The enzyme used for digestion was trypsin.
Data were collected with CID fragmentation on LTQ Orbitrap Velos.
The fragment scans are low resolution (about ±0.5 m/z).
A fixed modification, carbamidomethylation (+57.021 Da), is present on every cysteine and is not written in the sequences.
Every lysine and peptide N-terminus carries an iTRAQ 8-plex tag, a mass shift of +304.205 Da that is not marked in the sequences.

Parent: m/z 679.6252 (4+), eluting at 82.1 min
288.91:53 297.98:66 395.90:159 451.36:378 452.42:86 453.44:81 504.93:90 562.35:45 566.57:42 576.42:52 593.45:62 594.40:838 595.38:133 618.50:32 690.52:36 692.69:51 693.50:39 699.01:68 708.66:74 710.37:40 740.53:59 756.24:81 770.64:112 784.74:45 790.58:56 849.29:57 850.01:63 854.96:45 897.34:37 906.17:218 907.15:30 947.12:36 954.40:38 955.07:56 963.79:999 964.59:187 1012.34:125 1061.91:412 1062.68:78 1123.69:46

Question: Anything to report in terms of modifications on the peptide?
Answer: None to report.

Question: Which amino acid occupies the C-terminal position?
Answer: Lysine, written K.

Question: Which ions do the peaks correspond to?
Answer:
ion	m/z
y1	451.36
b6++	504.93
b3	710.37
y10++	740.53
b10++	770.64
b13++	906.17
y14++	947.12

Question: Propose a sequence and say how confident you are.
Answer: FEELNADLFRGTLEPVEK [0.99]

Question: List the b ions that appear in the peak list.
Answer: b3, b6, b10 and b13.